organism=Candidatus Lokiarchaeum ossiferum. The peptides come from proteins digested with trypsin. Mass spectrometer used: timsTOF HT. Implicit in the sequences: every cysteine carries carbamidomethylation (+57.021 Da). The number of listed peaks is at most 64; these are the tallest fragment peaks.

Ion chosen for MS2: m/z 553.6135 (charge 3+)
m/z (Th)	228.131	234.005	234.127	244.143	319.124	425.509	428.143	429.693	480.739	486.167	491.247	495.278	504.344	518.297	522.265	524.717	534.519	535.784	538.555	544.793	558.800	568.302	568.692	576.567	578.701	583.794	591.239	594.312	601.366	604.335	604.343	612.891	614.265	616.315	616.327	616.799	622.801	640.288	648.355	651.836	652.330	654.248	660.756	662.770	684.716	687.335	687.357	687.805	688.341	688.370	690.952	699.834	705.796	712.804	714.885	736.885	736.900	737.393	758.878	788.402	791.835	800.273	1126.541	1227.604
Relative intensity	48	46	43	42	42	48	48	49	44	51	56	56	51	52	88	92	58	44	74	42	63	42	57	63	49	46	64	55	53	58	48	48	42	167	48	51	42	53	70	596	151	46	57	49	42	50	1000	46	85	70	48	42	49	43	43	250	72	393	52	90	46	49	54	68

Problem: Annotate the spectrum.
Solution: 491.247 = y(4) | 604.335 = y(5) +I | 558.800 = y(9) 2+ | 616.315 = y(10) 2+ +D | 651.836 = y(11) 2+ +A | 687.357 = y(12) 2+ +A | 736.885 = y(13) 2+ +V | 737.393 = y(13) 2+ 13C

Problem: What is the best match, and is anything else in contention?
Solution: DAVAADELNRINETK (confidence 99%)

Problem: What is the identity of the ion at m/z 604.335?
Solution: mz=604.335; ion=y(5); description=the last 5 residues (INETK), charge 1+

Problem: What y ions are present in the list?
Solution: y4, y5, y9, y10, y11, y12 and y13.